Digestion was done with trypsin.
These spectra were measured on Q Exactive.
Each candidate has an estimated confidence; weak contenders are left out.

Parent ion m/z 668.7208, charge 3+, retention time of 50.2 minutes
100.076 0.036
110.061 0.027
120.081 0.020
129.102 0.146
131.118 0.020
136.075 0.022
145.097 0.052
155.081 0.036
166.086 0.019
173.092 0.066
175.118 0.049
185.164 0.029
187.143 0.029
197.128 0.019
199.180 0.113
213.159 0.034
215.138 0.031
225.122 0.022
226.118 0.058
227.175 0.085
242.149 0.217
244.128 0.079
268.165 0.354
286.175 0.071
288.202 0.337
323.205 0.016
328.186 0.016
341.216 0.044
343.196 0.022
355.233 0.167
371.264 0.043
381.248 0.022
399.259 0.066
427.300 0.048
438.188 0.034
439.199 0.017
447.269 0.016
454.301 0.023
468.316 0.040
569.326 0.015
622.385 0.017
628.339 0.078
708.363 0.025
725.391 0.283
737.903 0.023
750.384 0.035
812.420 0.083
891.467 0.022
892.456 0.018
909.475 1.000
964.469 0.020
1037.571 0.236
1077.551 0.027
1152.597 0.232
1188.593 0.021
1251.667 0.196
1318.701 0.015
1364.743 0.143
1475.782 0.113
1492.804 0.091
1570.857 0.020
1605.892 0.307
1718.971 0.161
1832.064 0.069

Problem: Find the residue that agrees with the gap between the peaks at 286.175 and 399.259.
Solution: The interval measures 113.084 and matches leucine or isoleucine (L/I), residue mass 113.084.

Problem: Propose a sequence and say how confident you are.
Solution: ATLILQIVDKPSPPQDIR (prob. 0.99)

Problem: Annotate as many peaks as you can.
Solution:
909.48	y8
268.17	b3-H2O
288.20	y2
1605.89	y14
725.39	y6
1037.57	y9
1152.60	y10
242.15	LQ internal
1251.67	y11
355.23	ILQ internal
1718.97	y15
1364.74	y12
199.18	LI-CO internal
1475.78	y13-NH3
1492.80	y13
227.18	LI internal
812.42	y7
244.13	DK internal
628.34	y5
286.18	b3
1832.06	y16
173.09	b2
399.26	b4
226.12	PQ internal
145.10	a2
175.12	y1
341.22	QIV internal
371.26	a4
468.32	LILQ internal
155.08	b2-H2O
213.16	IV internal
215.14	TL internal
187.14	TL-CO internal
185.16	IV-CO internal
708.36	y6-NH3
737.90	y13-H2O++
454.30	LQIV internal
891.47	y8-H2O
343.20	VDK internal
381.25	b4-H2O
197.13	TL-H2O internal
892.46	y8-NH3
622.39	b6-H2O
328.19	IVD internal

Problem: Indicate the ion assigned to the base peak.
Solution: The m/z 909.475 peak is y8, meaning the last 8 residues (PSPPQDIR), charge 1+.

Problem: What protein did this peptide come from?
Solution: Myosin-binding protein C, cardiac-type (Mybpc3, O70468), residues 1052 to 1069.

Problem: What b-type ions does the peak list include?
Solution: b2, b3 and b4.

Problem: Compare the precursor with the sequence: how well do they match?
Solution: A theoretical m/z of 668.7211 puts the error at -0.5 ppm.